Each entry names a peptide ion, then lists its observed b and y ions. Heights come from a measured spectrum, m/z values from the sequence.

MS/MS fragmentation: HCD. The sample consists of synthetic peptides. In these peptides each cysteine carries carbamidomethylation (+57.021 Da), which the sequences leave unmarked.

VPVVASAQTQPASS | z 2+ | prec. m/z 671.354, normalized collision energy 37
106.050 = 174 y1+
193.082 = 386 y2+
197.128 = 661 b2+
264.119 = 105 y3+
296.197 = 749 b3+
361.172 = 999 y4+
395.265 = 368 b4+
466.302 = 268 b5+
553.334 = 179 b6+
624.372 = 209 b7+
752.430 = 345 b8+
853.478 = 77 b9+

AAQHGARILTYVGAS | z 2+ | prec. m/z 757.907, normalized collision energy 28
106.050 = 39 y1+
136.074 = 101 immonium Y
143.081 = 27 b2+
177.087 = 66 y2+
234.108 = 45 y3+
271.140 = 51 b3+
333.177 = 94 y4+
346.683 = 16 b7++
403.225 = 43 b8++
408.199 = 106 b4+
459.767 = 111 b9++
465.220 = 49 b5+
496.240 = 46 y5+
510.291 = 587 b10++
536.258 = 25 b6+
591.823 = 828 b11++
597.288 = 30 y6+
622.841 = 86 y12++
641.357 = 611 b12++
669.867 = 999 b13++
686.870 = 13 y13++
692.359 = 39 b7+
705.386 = 474 b14++
805.443 = 39 b8+
918.527 = 164 b9+
979.557 = 17 y9+
1019.574 = 131 b10+
1050.594 = 29 y10+
1107.616 = 183 y11+
1182.638 = 234 b11+
1244.675 = 101 y12+
1281.706 = 81 b12+
1338.728 = 70 b13+

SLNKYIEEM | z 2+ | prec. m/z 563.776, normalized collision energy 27
150.058 = 999 y1+
201.123 = 413 b2+
279.101 = 196 y2+
315.166 = 64 b3+
360.208 = 7 b6++
408.144 = 86 y3+
424.729 = 62 b7++
443.261 = 137 b4+
489.251 = 48 b8++
521.228 = 30 y4+
606.325 = 270 b5+
684.291 = 54 y5+
719.409 = 482 b6+
812.386 = 143 y6+
848.451 = 681 b7+
926.429 = 848 y7+
977.494 = 407 b8+
1039.513 = 16 y8+